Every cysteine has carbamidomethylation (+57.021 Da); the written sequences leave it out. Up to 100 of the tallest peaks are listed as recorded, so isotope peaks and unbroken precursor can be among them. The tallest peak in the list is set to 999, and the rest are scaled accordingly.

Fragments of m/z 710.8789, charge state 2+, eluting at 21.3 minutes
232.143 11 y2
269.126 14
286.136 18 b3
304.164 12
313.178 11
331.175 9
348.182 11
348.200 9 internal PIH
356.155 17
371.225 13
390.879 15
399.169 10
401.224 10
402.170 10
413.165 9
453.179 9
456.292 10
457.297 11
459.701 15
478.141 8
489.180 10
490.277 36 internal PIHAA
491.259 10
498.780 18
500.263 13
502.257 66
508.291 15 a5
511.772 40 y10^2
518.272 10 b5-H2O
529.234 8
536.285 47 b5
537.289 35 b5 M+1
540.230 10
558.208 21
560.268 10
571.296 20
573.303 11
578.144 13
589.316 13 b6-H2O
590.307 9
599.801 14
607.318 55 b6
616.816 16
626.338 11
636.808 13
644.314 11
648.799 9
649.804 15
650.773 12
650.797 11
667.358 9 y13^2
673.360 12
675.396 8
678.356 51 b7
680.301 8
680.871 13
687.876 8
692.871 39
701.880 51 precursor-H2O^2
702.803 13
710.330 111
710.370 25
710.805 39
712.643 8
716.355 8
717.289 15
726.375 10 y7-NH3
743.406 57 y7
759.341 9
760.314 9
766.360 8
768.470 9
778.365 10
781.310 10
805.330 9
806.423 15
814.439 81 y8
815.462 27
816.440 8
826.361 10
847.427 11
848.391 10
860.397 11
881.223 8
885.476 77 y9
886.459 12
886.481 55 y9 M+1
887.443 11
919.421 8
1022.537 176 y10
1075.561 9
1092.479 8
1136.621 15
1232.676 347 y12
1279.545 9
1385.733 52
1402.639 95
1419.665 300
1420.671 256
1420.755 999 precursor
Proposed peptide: STPIHAAPTVVDGR (high)
Modifications: none
Precursor error: -2.7 ppm
Intensity explained: 55%
Bonds covered: 8 of 13
Source protein: Beta-barrel assembly machine (BAM) protein BamB (bamB, A0A0H3C8T6)
Species: Caulobacter vibrioides
Stretches of unproven order: P8-D12, G13-R14

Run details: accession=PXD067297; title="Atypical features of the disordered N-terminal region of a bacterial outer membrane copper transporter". Taxon: Caulobacter vibrioides NA1000. Experimental condition: strain: NA1000; medium: PYE. The sample was digested using trypsin. The instrument in this experiment was timsTOF Pro.